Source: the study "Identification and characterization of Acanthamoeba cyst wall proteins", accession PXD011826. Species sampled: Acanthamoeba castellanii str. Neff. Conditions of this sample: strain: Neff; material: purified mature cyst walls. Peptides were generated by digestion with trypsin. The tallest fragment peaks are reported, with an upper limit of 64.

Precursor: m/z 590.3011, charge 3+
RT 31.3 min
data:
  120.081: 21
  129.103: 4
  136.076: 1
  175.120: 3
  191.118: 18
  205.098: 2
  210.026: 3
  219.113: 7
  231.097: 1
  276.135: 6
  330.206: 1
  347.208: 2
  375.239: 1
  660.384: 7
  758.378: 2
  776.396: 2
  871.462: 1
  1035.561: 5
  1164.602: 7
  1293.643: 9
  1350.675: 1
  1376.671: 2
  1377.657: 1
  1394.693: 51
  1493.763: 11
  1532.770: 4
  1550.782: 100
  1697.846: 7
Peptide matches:
* AFGVTEEFLDRELSR: secure, 99%
Modified residues: none
Monoisotopic mass: 1767.8792 Da
Matched intensity: 94%
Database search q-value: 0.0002
Protein: Proteasome (Prosome, macropain) 26S subunit, nonATPase, 6, putative (ACA1_291480, L8HJG4)
Position in protein: 330-344
Organism: Acanthamoeba castellanii
Measured neutral mass: 1767.881 Da
Residues whose order the peaks leave open: F8-D10, R11-E12, L13-S14
Fragment ions: F immonium (120.08) | y(1) (175.12) | a(2) (191.12) | internal-FG (205.10) | b(2) (219.11) | internal-TE (231.10) | b(3) (276.14) | y(3) (375.24) | y(5) (660.38) | y(6)-NH3 (758.38) | y(7)-NH3 (871.46) | y(8) (1035.56) | y(9) (1164.60) | y(10) (1293.64) | y(11) (1394.69) | y(12) (1493.76) | y(13)-H2O (1532.77) | y(13) (1550.78) | y(14) (1697.85)